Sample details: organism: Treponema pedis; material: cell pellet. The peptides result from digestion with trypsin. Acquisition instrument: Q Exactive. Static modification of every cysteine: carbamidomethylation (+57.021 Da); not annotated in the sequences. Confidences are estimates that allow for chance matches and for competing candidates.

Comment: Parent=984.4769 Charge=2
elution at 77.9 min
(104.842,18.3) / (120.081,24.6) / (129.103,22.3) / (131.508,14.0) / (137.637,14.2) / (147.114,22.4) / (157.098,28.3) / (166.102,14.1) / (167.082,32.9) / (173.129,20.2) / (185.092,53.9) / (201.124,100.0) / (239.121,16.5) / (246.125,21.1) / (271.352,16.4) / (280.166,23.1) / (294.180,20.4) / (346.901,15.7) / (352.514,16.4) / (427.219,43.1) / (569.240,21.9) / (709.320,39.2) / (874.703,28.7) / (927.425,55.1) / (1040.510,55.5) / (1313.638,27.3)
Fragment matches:
147.114  y1
294.180  y2
709.320  y6
927.425  y8
1040.510  y9
1313.638  y11
129.103  y1-H2O
201.124  a2
157.098  internal PS-CO
167.082  internal PS-H2O
185.092  internal PS
427.219  internal PSLE
120.081  F immonium
Assignment: DIPSLECIIAFDNADFK
Reliability: fairly confident
Modified residues: only the fixed ones
Backbone bonds with an ion: 6 of 16
Order taken from the database: D1-E6, C7-I8, A10-F11, D12-D15